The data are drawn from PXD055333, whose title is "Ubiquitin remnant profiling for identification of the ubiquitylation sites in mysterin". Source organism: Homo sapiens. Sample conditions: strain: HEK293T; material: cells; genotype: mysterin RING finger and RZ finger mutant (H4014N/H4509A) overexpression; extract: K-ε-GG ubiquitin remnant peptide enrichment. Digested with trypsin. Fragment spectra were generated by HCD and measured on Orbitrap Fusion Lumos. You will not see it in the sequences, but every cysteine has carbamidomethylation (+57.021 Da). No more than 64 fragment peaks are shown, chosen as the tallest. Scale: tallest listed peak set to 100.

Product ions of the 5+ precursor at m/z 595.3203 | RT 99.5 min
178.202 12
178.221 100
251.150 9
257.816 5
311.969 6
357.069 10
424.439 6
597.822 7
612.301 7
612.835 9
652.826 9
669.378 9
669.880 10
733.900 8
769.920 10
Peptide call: LHQDLK(gg)SGEVTLAEIDVIFKDFVNK, 55%
Marked peaks: 669.88 y11++ isotope | 612.84 y10++ | 251.15 b2+ | 652.83 b11-H2O++ | 669.38 y11++ | 733.90 y12++